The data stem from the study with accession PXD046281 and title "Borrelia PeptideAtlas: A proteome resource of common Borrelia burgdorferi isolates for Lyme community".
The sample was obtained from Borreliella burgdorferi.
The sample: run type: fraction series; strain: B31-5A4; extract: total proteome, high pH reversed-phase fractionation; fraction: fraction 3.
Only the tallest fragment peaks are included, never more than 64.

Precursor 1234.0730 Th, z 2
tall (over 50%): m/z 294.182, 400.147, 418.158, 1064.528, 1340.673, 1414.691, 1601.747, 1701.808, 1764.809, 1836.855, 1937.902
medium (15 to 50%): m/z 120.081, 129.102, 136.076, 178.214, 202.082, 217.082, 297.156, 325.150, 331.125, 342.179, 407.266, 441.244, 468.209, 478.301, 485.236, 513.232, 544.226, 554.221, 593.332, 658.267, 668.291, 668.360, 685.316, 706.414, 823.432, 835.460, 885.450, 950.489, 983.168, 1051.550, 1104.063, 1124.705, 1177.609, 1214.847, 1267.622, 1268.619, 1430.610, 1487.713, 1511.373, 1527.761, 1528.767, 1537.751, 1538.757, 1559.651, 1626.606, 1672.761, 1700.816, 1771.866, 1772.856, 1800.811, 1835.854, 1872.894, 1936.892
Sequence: TDNSITAYNM(ox)YLNDELDAIFK (confidence 0.99)
Formula: C108H163N25O39S; Calculated mass: 2466.1261 Da; Error: +2.2 ppm; Matched intensity: 68%; Neutral mass: 2466.131 Da; Order not fixed by the main ion series: T1-D2, F20-K21
Peak identities: 294.182 (y2 +FK), 407.266 (y3 +I), 478.301 (y4 +A), 593.332 (y5 +D), 706.414 (y6 +L), 835.460 (y7 +E), 950.489 (y8 +D), 1064.528 (y9 +N), 1177.609 (y10 +L), 1340.673 (y11 +Y), 1487.713 (y12 +M(ox)), 1601.747 (y13 +N), 1764.809 (y14 +Y), 1835.854 (y15 +A), 1936.892 (y16 +T), 217.082 (b2 +TD), 331.125 (b3 +N), 418.158 (b4 +S), 129.102 (y1-H2O), 1537.751 (y13-CH4SO), 1700.816 (y14-CH4SO), 1771.866 (y15-CH4SO), 1872.894 (y16-CH4SO), 400.147 (b4-H2O), 513.232 (b5-H2O), 685.316 (b7-H2O), 202.082 (internal NS), 120.081 (immonium F), 136.076 (immonium Y), 1538.757 (y13-CH4SO M+1), 1701.808 (y14-CH4SO M+1), 1772.856 (y15-CH4SO M+1), 1836.855 (y15 M+1), 1937.902 (y16 M+1)